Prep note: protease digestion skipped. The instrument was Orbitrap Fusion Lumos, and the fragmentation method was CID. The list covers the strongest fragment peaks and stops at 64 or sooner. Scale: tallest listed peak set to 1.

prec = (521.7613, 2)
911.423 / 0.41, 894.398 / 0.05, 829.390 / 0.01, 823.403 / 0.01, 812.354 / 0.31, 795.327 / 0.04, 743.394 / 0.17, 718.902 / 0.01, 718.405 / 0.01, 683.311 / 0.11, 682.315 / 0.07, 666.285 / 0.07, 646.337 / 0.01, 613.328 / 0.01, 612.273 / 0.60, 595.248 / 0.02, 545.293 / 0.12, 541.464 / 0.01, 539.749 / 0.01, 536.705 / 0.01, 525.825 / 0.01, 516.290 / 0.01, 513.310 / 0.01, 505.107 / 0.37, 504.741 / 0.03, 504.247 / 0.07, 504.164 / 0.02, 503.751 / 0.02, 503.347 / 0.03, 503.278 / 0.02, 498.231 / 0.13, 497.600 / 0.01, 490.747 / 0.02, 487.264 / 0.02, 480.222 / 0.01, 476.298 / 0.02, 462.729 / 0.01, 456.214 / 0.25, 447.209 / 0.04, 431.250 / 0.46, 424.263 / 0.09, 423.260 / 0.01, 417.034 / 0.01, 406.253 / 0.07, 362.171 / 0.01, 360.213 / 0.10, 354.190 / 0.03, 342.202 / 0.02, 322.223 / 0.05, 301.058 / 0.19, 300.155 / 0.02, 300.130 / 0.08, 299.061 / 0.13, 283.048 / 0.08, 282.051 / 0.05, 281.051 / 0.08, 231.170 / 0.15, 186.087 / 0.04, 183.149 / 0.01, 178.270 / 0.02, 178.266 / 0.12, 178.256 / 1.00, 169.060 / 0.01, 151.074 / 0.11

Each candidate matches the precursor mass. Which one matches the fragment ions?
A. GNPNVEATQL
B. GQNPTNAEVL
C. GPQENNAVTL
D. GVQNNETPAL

The answer is B. Compare the matched b and y ions: 2 for A, 13 for B, 1 for C and 1 for D.

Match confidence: secure, 99%
Fragment assignments: 231.17 y2 | 360.21 y3 | 431.25 y4 | 545.29 y5 | 646.34 y6 | 743.39 y7 | 186.09 b2 | 300.13 b3 | 498.23 b5 | 612.27 b6 | 683.31 b7 | 812.35 b8 | 911.42 b9 | 342.20 y3-H2O | 169.06 b2-NH3 | 480.22 b5-H2O | 595.25 b6-NH3 | 666.29 b7-NH3 | 795.33 b8-NH3 | 894.40 b9-NH3 | 300.16 int. AEV